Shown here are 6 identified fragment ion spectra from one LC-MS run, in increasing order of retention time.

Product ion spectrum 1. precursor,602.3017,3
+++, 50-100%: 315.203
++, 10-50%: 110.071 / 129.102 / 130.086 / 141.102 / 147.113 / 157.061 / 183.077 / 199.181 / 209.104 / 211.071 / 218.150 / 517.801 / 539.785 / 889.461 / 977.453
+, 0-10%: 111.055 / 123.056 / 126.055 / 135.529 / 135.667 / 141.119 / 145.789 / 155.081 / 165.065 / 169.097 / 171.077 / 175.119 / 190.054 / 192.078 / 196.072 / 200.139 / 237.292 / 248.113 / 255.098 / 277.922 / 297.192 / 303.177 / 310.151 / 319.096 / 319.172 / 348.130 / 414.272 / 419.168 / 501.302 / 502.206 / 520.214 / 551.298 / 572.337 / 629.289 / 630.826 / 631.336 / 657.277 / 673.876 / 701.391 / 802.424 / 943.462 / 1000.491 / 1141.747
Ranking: {"(ac)-DAHATHLQSTEASVPAK": "confident"}
Precursor error: +4.5 ppm
Assignments: 315.203 is y3, 211.071 is b2-18, 129.102 is y1-18, 147.113 is y1, 218.150 is y2, 110.071 is imm(H), 889.461 is y9, 130.086 is y1-17, 209.104 is int. AH, 141.102 is int. PA-28, 169.097 is int. PA, 348.130 is b3-18, 657.277 is b6-18, 802.424 is y8, 297.192 is y3-18, 520.214 is b5-18, 572.337 is y6, 1000.491 is y10-17, 501.302 is y5, 419.168 is b4-18, 701.391 is y7, 200.139 is y2-18, 310.151 is int. HAT, 414.272 is y4

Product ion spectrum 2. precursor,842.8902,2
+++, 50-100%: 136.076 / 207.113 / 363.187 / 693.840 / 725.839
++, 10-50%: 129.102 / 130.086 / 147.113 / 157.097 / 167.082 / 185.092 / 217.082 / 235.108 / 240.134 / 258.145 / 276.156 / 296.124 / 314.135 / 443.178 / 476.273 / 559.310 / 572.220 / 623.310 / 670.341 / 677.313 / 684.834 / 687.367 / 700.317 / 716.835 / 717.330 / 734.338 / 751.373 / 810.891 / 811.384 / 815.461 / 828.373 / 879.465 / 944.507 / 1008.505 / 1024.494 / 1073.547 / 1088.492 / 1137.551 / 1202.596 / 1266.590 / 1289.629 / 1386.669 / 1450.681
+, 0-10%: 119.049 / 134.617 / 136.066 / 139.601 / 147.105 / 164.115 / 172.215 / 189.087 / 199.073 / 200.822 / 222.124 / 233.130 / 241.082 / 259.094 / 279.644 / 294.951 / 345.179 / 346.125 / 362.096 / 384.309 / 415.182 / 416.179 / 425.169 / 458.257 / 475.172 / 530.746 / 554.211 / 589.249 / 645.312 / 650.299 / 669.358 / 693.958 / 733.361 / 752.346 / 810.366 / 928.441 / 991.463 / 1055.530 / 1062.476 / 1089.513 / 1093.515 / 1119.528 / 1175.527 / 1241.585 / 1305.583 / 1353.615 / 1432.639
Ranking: {"AYPSEEEKQM(ox)LSEK": "confident"}
Precursor error: -0.2 ppm
Assignments: 693.840 is y12-64^2, 207.113 is a2, 725.839 is y12^2, 136.076 is imm(Y), 363.187 is y3, 443.178 is int. PSEE, 296.124 is int. PSE-18, 129.102 is y1-18, 147.113 is y1, 1450.681 is y12, 559.310 is y5-64, 572.220 is int. PSEEE, 185.092 is int. PS, 258.145 is y2-18, 815.461 is y7-64, 1008.505 is y8, 944.507 is y8-64, 879.465 is y7, 751.373 is y6, 167.082 is int. PS-18, 700.317 is int. PSEEEK, 314.135 is int. PSE, 235.108 is b2, 476.273 is y4, 157.097 is int. PS-28, 1386.669 is y12-64, 1073.547 is y9-64, 623.310 is y5, 677.313 is y11^2, 687.367 is y6-64, 130.086 is y1-17, 1137.551 is y9, 717.330 is y12-17^2, 217.082 is int. SE, 276.156 is y2, 1289.629 is y11-64, 734.338 is y6-17, 716.835 is y12-18^2, 1266.590 is y10, 1202.596 is y10-64, 810.891 is precursor-64^2, 199.073 is int. SE-18, 733.361 is y6-18, 259.094 is int. EE, 645.312 is y11-64^2, 1353.615 is y11, 346.125 is int. SEE, 1062.476 is b9, 1119.528 is y9-18, 241.082 is int. EE-18, 1305.583 is b11-17, 458.257 is y4-18, 189.087 is int. SE-28, 345.179 is y3-18

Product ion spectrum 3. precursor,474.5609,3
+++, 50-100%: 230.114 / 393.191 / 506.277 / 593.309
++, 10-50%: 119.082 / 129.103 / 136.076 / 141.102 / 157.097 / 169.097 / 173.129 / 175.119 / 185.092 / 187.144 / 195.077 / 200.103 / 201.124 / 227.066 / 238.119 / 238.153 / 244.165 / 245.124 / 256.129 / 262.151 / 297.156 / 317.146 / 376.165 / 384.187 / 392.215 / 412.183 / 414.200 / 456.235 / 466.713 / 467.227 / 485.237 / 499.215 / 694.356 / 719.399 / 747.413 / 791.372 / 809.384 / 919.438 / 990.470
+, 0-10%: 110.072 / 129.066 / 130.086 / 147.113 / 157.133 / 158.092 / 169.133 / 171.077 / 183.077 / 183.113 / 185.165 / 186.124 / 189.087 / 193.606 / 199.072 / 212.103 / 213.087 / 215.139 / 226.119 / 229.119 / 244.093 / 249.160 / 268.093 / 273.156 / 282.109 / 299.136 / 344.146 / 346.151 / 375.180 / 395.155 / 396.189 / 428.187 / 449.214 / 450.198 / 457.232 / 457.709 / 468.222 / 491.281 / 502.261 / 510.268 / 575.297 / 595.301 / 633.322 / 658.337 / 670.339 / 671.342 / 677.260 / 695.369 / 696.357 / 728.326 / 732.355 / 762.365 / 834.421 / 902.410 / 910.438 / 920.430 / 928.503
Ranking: {"TQSPAQDTSIMSR": "confident"}
Precursor error: -0.5 ppm
Assignments: 393.191 is y3, 593.309 is y5, 506.277 is y4, 230.114 is b2, 175.119 is y1, 173.129 is int. SI-28, 262.151 is y2, 694.356 is y6, 201.124 is int. SI, 256.129 is int. SPA, 485.237 is b5, 809.384 is y7, 412.183 is int. PAQD, 317.146 is b3, 791.372 is y7-18, 185.092 is int. SP, 245.124 is y2-17, 297.156 is y5^2, 467.227 is b5-18, 238.119 is int. SPA-18, 169.097 is int. PA, 384.187 is int. QSPA, 414.200 is b4, 157.097 is int. SP-28, 376.165 is y3-17, 919.438 is y8-18, 200.103 is int. AQ, 141.102 is int. PA-28, 990.470 is y9-18, 158.092 is y1-17, 212.103 is b2-18, 171.077 is int. TS-18, 189.087 is int. TS, 213.087 is b2-17, 183.113 is int. SI-18, 244.093 is int. QD, 575.297 is y5-18, 396.189 is b4-18, 299.136 is b3-18, 375.180 is y3-18, 728.326 is b7

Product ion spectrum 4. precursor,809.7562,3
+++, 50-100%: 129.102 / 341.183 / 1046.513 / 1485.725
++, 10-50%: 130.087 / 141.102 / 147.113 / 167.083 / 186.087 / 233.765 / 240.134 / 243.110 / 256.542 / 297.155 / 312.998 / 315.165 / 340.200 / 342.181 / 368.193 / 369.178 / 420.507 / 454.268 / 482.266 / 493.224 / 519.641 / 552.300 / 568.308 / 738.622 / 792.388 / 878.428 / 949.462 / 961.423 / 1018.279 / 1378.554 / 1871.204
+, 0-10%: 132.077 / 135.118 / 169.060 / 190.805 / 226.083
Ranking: {"QGSLINSLKPSGPTPASGQLSSGDK with an M+1 precursor": "probable"}
Assignments: 1046.513 is y11, 129.102 is y1-18, 1485.725 is y16, 369.178 is b4-17, 878.428 is y9, 949.462 is y10, 368.193 is b4-18, 493.224 is y5, 315.165 is int. INS, 482.266 is b5-17, 186.087 is b2, 297.155 is int. INS-18, 130.087 is y1-17, 147.113 is y1, 169.060 is b2-17

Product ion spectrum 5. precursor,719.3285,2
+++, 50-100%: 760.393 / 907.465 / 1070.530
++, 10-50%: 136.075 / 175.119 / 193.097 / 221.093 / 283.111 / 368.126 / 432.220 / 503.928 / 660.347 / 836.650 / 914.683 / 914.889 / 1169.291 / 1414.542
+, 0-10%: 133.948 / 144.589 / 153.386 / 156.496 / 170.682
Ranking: {"GYM(ox)YFTNLQER": "confident"}
Precursor error: +2.1 ppm
Assignments: 760.393 is y6, 907.465 is y7, 1070.530 is y8, 193.097 is a2, 175.119 is y1, 432.220 is y3, 368.126 is b3, 136.075 is imm(Y), 221.093 is b2

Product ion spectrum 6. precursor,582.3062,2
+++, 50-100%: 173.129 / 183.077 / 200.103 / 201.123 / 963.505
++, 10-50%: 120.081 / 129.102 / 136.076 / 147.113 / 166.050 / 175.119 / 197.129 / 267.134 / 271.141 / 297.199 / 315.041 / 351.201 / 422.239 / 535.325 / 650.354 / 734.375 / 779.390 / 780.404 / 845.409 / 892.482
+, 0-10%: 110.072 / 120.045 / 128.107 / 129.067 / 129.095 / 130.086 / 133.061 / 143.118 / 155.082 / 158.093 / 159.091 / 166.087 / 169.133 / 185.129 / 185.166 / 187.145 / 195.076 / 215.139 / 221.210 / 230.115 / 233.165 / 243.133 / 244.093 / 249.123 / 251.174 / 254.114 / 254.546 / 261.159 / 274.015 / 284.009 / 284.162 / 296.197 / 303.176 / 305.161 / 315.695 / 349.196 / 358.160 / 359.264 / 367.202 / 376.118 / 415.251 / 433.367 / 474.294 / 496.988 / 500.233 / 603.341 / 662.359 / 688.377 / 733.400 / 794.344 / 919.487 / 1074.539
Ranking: {"AQALEDLAGFK with an M+1 precursor": "probable"}
Assignments: 200.103 is b2, 183.077 is b2-17, 963.505 is y9, 271.141 is b3, 779.390 is y7, 129.102 is y1-18, 120.081 is imm(F), 147.113 is y1, 892.482 is y8, 351.201 is y3, 535.325 is y5, 650.354 is y6, 422.239 is y4, 130.086 is y1-17, 1074.539 is y10-17, 215.139 is int. LE-28, 185.129 is int. AL, 358.160 is int. LED, 367.202 is b4-17, 254.114 is b3-17, 243.133 is int. LE, 129.067 is int. AG

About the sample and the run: Sample: Homo sapiens. Digestion was done with trypsin. Fragmentation type: HCD.